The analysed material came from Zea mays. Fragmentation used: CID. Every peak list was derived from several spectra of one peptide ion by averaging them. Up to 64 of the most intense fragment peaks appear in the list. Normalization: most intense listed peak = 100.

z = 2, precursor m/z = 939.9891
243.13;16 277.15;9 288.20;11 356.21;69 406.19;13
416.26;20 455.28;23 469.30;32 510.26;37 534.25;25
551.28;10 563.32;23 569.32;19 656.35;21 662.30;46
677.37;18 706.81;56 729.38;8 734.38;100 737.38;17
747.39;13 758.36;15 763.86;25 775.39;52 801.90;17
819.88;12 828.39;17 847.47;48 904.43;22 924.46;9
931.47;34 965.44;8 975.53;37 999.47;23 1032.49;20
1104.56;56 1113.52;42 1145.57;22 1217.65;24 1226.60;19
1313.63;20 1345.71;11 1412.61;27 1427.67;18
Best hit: LYEQQIEQLGNFQLR (confidence 0.99)
Mods: none
Monoisotopic mass: 1877.9636 Da
Matched intensity: 57%
Cleavages seen: 12 of 14
Order taken from the database: L1-Y2, L14-R15
What each peak is:
mz,ion
243.13,int. IE
277.15,b(2)
288.20,y(2)
406.19,b(3)
416.26,y(3)
534.25,b(4)
563.32,y(4)
662.30,b(5)
677.37,y(5)
734.38,y(6)
737.38,y(12)++
747.39,a(6)
758.36,b(6)-NH3
775.39,b(6)
801.90,y(13)++
847.47,y(7)
904.43,b(7)
931.47,precursor-NH3++
975.53,y(8)
1032.49,b(8)
1104.56,y(9)
1145.57,b(9)
1217.65,y(10)
1345.71,y(11)